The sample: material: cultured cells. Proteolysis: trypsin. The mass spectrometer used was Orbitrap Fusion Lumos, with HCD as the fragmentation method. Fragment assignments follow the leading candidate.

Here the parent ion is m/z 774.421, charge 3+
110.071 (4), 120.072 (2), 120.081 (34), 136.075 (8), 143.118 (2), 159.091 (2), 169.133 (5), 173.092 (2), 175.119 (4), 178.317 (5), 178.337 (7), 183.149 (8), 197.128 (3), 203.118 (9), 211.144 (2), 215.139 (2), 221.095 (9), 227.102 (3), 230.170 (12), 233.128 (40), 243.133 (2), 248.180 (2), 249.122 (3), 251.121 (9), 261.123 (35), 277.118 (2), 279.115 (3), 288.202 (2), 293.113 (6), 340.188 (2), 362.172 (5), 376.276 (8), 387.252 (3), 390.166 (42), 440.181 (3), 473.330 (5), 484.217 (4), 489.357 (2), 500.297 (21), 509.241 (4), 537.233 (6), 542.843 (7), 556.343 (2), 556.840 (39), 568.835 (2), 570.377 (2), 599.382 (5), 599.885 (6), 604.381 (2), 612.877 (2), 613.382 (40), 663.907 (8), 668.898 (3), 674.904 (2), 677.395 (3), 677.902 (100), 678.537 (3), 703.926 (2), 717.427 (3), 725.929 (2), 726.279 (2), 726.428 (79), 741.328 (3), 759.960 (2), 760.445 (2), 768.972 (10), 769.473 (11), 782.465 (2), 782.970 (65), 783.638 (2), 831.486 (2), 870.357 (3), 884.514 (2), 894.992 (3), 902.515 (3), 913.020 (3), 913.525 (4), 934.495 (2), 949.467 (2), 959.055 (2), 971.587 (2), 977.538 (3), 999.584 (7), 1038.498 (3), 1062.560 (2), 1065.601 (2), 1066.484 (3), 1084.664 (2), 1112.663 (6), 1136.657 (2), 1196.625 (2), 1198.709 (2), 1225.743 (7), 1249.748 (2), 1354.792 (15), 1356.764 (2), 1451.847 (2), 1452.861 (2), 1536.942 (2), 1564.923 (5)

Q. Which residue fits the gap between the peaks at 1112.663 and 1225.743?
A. That is a gap of 113.080, so it matches leucine or isoleucine (L/I) (residue mass 113.084).

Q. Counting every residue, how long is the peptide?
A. 16 amino acid residues.

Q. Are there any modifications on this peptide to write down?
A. Yes (a TMT 6/10/11-plex tag on the N-terminus and a TMT 6/10/11-plex tag on K2).

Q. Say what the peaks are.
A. 120.081: imm. F, 136.075: imm. Y, 183.149: internal PI-CO, 211.144: internal PI, 215.139: internal EL-CO, 221.095: y2, 227.102: internal EP, 230.170: tag ion, 233.128: internal PY-CO, 243.133: internal EL, 249.122: internal EF-CO, 251.121: internal FM-CO, 261.123: internal PY, 277.118: internal EF, 279.115: internal FM, 293.113: internal YE, 340.188: internal PEL, 387.252: b3²⁺, 390.166: internal PYE, 440.181: internal YEF, 500.297: b5²⁺, 537.233: internal PYEF, 556.840: b6²⁺, 604.381: b7-H2O²⁺, 613.382: b7²⁺, 668.898: b8-H2O²⁺, 677.902: b8²⁺, 717.427: b9-H2O²⁺, 726.428: b9²⁺, 782.970: b10²⁺, 831.486: b11²⁺, 913.020: b12²⁺, 913.525: b12²⁺ M+1, 971.587: a5, 977.538: b13²⁺, 999.584: b5, 1112.663: b6, 1225.743: b7, 1354.792: b8, 1451.847: b9, 1452.861: b9 M+1, 1536.942: a10, 1564.923: b10

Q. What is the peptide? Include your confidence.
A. [+229.1629]-GK[+229.1629]EPELLEPIPYEFMA
Est. probability: 0.99

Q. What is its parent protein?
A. Large ribosomal subunit protein eL21 (RPL21, P46778), residues 145 to 160.

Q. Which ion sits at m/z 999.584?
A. The peak at m/z 999.584 comes from b5, that is, the first 5 residues (GKEPE), charge 1+.

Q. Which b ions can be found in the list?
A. b3, b5, b6, b7, b8, b9, b10, b11, b12 and b13.

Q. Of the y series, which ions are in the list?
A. y2.